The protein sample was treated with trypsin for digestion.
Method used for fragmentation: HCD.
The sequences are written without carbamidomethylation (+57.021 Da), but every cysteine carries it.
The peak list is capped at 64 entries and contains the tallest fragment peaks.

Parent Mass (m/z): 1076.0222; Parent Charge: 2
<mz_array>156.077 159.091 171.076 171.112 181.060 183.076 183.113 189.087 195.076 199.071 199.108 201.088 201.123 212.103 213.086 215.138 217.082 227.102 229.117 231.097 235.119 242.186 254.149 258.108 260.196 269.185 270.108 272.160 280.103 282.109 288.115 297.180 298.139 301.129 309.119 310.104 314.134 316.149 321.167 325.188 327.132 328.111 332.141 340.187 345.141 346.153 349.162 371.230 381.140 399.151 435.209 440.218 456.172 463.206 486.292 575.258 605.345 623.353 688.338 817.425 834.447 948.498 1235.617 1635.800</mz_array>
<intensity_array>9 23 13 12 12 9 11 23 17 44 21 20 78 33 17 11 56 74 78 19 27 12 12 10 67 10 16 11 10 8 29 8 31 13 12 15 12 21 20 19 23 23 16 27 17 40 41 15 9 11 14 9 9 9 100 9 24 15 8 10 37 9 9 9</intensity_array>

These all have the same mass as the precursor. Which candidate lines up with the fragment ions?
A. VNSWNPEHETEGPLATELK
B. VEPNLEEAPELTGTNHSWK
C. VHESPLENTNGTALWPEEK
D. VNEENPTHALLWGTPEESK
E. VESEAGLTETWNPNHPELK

E, that is, VESEAGLTETWNPNHPELK.

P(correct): 0.99
Peak annotations: {"159.091": "W immonium", "201.123": "a2", "229.117": "b2", "242.186": "y2-H2O", "254.149": "int. GLT-H2O", "258.108": "int. EAG", "260.196": "y2", "272.160": "int. GLT", "298.139": "b3-H2O", "316.149": "b3", "340.187": "int. PEL", "345.141": "int. SEAG", "349.162": "int. PNH", "371.230": "y3-H2O", "463.206": "int. NPNH", "486.292": "y4", "575.258": "int. PNHPE", "605.345": "y5-H2O", "623.353": "y5", "688.338": "int. PNHPEL", "817.425": "y7-NH3", "834.447": "y7", "948.498": "y8", "1235.617": "y10", "1635.800": "y14"}